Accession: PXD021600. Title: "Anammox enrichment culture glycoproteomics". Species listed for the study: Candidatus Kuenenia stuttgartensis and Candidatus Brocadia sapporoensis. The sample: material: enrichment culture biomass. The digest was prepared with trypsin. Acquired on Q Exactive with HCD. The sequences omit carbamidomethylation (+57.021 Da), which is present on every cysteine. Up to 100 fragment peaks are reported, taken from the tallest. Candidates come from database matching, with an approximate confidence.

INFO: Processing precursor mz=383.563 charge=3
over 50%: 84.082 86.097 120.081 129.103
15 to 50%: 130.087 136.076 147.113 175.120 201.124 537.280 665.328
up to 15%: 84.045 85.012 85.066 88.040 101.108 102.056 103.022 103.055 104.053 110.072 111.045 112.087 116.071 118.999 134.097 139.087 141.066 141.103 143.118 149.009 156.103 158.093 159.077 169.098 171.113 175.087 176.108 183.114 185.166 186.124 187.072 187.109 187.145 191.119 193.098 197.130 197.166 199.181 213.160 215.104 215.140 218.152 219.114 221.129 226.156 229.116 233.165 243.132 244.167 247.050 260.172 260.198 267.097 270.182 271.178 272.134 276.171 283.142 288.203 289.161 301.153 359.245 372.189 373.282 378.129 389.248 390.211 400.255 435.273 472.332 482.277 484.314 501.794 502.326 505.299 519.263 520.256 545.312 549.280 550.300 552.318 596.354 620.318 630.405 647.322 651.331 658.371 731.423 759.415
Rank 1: GKDAFKELLK (prob. 99%)
Mods: none
Formula: C53H89N13O15
Intensity explained: 54%
Bond coverage: 8 of 9
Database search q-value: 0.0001
Precursor neutral mass: 1147.667 Da
What each peak is: {"imm(F)": 120.081, "y1-18": 129.103, "imm(L/I)": 86.097, "imm(K-17)": 84.082, "y1": 147.113, "y1-17": 130.087, "b2-17": 169.098, "y2": 260.198, "b2": 186.124, "y3(2+)": 187.145, "y4": 502.326, "imm(E-18)": 84.045, "imm(E)": 102.056, "y4-18": 484.314, "imm(D)": 88.040, "y3": 373.282, "b5": 519.263, "imm(K)": 101.108, "y6(2+)": 389.248, "b3-18": 283.142, "b3": 301.153, "b4": 372.189, "y8(2+)": 482.277}